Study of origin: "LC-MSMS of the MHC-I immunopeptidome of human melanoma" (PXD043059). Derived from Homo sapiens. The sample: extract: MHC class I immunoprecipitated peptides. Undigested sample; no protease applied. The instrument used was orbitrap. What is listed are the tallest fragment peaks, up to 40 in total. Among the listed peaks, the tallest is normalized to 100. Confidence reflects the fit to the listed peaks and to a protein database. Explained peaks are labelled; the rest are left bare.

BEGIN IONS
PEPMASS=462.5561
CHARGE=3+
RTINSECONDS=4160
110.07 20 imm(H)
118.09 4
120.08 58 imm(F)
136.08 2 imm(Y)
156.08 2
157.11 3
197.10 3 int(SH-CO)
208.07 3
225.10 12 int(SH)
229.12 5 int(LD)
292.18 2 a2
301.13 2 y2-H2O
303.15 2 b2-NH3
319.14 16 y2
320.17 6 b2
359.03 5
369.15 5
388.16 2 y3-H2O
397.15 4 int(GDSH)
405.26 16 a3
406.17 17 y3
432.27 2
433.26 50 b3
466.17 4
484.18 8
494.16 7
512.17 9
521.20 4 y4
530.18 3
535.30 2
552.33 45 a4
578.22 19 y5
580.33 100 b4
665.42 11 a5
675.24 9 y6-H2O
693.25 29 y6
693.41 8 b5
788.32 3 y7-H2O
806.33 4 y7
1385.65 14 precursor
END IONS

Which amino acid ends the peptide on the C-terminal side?
Y = tyrosine.

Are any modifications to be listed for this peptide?
Negative.

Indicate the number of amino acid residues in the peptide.
Residue count: 11.

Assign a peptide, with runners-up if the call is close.
1. RYLFLDGDSHY (very strong, 99%)

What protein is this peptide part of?
Zinc finger FYVE domain-containing protein 21 (ZFYVE21, Q9BQ24), residues 145 to 155.

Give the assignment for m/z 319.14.
It is y2 at m/z 319.14: the last 2 residues (HY), charge 1+.

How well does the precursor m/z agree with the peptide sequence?
The mass error is +3.8 ppm, as the calculated m/z is 462.5543.

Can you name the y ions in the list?
y2, y3, y4, y5, y6 and y7.